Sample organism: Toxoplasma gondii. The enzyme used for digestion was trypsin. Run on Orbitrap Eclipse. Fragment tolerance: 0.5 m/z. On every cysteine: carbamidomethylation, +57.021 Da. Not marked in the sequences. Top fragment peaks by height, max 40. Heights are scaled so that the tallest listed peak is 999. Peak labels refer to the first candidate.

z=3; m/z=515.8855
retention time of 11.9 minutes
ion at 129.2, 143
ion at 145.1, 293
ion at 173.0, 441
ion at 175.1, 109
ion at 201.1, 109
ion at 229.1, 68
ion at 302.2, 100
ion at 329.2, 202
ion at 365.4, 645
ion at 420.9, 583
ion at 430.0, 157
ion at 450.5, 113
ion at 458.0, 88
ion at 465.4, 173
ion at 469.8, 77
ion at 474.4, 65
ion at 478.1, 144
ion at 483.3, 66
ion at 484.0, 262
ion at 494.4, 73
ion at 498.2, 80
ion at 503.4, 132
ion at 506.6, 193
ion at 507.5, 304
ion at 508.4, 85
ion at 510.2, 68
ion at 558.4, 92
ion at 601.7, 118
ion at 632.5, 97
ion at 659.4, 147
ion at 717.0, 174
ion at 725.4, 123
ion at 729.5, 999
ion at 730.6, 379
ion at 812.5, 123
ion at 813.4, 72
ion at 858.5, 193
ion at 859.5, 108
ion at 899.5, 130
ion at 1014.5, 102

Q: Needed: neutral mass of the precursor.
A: M = (m/z − 1.00728) × 3 = 1544.635 Da.

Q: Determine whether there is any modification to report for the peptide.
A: No reportable modification.

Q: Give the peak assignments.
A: {"175.1": "y1", "201.1": "a2", "229.1": "b2", "329.2": "y3", "450.5": "y9++", "474.4": "b10-H2O++", "483.3": "b10++", "507.5": "y10++", "510.2": "precursor-H2O+++", "558.4": "y11++", "601.7": "y12++", "659.4": "y13++", "717.0": "y14++", "725.4": "y7", "812.5": "y8", "813.4": "y8 M+1", "899.5": "y9", "1014.5": "y10"}

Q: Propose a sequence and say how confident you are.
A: IDDSTDSSGSHDGPR
Chance of being right: 99%

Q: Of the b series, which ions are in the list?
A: b2 and b10.

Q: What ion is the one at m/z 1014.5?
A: Peak m/z 1014.5 -> y10: the last 10 residues (DSSGSHDGPR), charge 1+.

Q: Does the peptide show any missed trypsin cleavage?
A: No.